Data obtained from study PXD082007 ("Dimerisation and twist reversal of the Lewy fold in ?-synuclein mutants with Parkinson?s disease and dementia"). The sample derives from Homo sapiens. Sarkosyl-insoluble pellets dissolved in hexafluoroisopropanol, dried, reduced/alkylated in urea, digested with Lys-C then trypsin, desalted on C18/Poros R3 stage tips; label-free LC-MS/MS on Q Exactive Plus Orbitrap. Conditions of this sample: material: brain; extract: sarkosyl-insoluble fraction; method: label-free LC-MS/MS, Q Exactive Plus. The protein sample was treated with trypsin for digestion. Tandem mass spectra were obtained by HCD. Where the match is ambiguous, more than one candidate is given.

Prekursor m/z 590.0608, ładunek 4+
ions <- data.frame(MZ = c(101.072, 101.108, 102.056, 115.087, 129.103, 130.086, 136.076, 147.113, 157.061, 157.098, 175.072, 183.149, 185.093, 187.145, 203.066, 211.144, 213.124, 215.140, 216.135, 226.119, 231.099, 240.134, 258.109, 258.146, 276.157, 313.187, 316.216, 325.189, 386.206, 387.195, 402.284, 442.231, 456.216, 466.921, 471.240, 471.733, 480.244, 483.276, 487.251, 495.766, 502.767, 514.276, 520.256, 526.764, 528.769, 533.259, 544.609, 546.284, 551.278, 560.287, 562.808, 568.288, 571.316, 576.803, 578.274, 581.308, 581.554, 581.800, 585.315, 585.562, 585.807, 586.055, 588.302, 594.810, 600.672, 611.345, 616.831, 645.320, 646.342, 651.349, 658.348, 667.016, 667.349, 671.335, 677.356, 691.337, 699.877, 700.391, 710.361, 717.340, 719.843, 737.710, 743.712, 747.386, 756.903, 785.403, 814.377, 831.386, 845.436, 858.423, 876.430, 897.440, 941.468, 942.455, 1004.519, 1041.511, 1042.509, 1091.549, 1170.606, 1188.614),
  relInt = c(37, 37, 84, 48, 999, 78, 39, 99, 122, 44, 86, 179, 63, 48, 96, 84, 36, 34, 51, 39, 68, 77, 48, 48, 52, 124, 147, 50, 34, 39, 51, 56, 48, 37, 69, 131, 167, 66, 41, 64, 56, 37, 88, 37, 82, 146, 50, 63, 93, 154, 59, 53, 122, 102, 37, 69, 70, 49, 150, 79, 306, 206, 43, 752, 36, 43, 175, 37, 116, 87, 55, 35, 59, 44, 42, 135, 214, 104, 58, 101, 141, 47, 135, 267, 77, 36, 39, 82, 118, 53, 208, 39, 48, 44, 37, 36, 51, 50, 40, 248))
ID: unidentified
Observed mass: 2356.214 Da